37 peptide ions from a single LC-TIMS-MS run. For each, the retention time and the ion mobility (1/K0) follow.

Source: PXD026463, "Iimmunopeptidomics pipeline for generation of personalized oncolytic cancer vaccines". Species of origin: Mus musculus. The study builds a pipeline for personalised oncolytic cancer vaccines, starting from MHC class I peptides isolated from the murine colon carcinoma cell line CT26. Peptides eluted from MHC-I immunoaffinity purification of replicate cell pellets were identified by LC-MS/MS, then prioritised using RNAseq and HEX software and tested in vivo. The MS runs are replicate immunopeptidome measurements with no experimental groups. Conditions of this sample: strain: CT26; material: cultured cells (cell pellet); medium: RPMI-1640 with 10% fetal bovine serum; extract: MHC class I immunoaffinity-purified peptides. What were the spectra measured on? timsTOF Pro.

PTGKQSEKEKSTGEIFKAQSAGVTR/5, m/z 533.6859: 10.5 min, 1/K0 0.946
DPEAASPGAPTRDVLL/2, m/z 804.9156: 21.3 min, 1/K0 1.067
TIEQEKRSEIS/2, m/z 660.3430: 12.7 min, 1/K0 0.996
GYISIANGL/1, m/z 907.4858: 24.6 min, 1/K0 0.773
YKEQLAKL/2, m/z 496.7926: 14.4 min, 1/K0 0.860
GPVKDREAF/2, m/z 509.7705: 10.3 min, 1/K0 0.876
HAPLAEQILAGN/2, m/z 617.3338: 19.8 min, 1/K0 0.929
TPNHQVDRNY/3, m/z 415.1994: 3.5 min, 1/K0 0.776
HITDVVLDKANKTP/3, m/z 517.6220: 14.4 min, 1/K0 0.861
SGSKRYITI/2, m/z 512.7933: 11.7 min, 1/K0 0.889
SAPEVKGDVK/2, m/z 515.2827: 9.2 min, 1/K0 0.886
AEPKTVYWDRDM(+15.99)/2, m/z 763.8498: 13.5 min, 1/K0 1.028
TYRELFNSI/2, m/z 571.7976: 21.4 min, 1/K0 0.907
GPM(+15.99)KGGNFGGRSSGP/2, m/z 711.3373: 11.7 min, 1/K0 1.010
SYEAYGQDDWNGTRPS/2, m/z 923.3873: 16.2 min, 1/K0 1.122
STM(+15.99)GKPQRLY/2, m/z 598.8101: 9.0 min, 1/K0 0.923
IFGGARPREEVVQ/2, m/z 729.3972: 14.9 min, 1/K0 1.065
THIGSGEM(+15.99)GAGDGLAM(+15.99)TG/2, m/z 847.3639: 13.1 min, 1/K0 1.090
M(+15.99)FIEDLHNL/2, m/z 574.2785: 22.1 min, 1/K0 0.915
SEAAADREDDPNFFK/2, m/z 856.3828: 15.2 min, 1/K0 1.122
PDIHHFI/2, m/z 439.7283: 17.6 min, 1/K0 0.816
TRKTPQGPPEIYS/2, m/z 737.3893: 12.2 min, 1/K0 1.040
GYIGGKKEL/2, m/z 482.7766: 9.9 min, 1/K0 0.897
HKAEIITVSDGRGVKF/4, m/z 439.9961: 15.6 min, 1/K0 0.805
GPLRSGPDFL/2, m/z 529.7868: 20.6 min, 1/K0 0.872
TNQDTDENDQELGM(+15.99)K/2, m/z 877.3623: 10.2 min, 1/K0 1.100
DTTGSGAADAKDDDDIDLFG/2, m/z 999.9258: 23.6 min, 1/K0 1.176
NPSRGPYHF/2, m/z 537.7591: 11.0 min, 1/K0 0.892
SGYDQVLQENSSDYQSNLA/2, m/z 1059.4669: 21.9 min, 1/K0 1.226
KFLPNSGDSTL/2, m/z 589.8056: 17.4 min, 1/K0 0.924
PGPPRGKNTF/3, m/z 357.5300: 8.7 min, 1/K0 0.757
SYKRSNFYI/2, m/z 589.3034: 13.4 min, 1/K0 0.948
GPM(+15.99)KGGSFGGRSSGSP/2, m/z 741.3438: 10.2 min, 1/K0 1.022
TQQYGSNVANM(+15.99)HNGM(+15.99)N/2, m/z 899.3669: 9.9 min, 1/K0 1.109
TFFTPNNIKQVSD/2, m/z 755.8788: 19.7 min, 1/K0 1.039
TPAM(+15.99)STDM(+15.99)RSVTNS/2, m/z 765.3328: 9.5 min, 1/K0 1.015
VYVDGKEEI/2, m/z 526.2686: 14.4 min, 1/K0 0.882